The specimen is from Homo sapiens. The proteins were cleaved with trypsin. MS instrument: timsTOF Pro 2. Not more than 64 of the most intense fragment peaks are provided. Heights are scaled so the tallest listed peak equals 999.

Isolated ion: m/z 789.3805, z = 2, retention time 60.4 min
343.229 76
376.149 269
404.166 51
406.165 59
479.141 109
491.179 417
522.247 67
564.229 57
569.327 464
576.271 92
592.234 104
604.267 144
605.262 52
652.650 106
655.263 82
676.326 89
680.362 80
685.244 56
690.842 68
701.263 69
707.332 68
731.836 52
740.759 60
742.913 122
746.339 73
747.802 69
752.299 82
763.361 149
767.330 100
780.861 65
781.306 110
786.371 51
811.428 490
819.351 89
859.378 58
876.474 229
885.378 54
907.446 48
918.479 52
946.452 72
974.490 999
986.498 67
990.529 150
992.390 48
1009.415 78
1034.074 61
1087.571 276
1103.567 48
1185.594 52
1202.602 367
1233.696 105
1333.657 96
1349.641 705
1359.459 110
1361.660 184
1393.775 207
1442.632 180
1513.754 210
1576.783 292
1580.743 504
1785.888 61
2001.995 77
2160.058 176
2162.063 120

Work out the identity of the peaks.
343.229 y_3
376.149 b_3
491.179 b_4
569.327 y_5
576.271 a_5
604.267 b_5
680.362 y_6-NH3
767.330 b_6
780.861 precursor-NH3²⁺
811.428 y_7
974.490 y_8
992.390 b_8-NH3
1009.415 b_8
1087.571 y_9
1185.594 y_10-NH3
1202.602 y_10
1349.641 y_11

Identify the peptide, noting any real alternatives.
DIM(+15.99)DLYNQPEPVK, probability 99%

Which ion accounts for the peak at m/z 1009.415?
That's b_8 at m/z 1009.415, in other words the first 8 residues (DIMDLYNQ), charge 1+.

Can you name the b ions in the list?
b3, b4, b5, b6 and b8.

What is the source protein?
Interleukin-36 alpha (IL36A, Q9UHA7), residues 91 to 103.

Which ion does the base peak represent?
m/z: 974.490 | Ion: y_8 | Description: the last 8 residues (YNQPEPVK), charge 1+